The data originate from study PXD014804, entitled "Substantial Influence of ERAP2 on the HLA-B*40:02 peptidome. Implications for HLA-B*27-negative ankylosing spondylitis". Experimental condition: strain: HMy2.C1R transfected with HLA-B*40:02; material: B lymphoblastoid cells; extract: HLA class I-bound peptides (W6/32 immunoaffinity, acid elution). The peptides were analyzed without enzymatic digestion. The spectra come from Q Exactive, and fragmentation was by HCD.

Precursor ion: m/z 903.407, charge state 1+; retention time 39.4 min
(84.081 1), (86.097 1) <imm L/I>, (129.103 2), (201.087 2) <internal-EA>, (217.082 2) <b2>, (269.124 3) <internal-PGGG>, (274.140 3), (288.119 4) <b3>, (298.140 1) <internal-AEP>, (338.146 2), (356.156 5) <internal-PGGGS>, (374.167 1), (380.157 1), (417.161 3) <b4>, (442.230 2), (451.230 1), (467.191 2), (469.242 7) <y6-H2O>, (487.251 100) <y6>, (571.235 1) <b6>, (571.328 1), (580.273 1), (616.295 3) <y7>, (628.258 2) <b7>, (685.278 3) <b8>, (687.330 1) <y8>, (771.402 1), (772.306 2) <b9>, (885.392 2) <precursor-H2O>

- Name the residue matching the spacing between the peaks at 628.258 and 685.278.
  The spacing comes out at 57.020. That corresponds to glycine (G), residue mass 57.021.

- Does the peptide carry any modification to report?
  No, none.

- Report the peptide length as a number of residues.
  It contains 10 residues.

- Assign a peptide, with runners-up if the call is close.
  SEAEPGGGSL
Match probability: 99%

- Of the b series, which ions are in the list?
  b2, b3, b4, b6, b7, b8 and b9.